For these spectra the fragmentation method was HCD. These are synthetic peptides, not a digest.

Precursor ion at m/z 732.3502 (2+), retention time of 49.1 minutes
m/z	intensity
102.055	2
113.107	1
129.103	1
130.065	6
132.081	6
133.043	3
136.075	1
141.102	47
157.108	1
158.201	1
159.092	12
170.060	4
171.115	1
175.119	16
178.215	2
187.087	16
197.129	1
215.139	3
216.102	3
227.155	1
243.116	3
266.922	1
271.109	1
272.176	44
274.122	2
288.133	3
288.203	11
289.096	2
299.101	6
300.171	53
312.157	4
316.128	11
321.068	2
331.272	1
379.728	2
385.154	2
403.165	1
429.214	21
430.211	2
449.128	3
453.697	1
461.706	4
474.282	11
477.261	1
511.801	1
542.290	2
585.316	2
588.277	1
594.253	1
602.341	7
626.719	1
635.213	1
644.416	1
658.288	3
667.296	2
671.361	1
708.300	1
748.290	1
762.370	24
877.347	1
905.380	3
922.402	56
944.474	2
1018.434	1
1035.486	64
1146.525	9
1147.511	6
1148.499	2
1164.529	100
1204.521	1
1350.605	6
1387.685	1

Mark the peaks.
m/z 175.119: y1 +R
m/z 288.203: y2 +L
m/z 474.282: y3 +W
m/z 602.341: y4 +Q
m/z 762.370: y5 +C(+57.02)
m/z 922.402: y6 +C(+57.02)
m/z 461.706: y6++
m/z 1035.486: y7 +L
m/z 1164.529: y8 +E
m/z 1350.605: y9 +W
m/z 300.171: b2 +LW
m/z 429.214: b3 +E
m/z 157.108: y1-H2O
m/z 585.316: y4-NH3
m/z 905.380: y6-NH3
m/z 1146.525: y8-H2O
m/z 1147.511: y8-NH3
m/z 667.296: y9-NH3++
m/z 272.176: a2
m/z 274.122: int. LC(+57.02)
m/z 288.133: int. WE-CO
m/z 289.096: int. C(+57.02)Q
m/z 316.128: int. WE
m/z 321.068: int. C(+57.02)C(+57.02)
m/z 385.154: int. ELC(+57.02)-H2O
m/z 403.165: int. ELC(+57.02)
m/z 449.128: int. C(+57.02)C(+57.02)Q
m/z 102.055: imm. E
m/z 133.043: imm. C(cam)
m/z 159.092: imm. W

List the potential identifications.
LWELC(+57.02)C(+57.02)QWLR [confident]

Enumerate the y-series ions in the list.
y1, y2, y3, y4, y5, y6, y7, y8 and y9.

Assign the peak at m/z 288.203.
Ion y2 is the peak at m/z 288.203: the last 2 residues (LR), charge 1+.

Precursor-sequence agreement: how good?
m/z calculated: 732.3498. Resulting error: +0.6 ppm.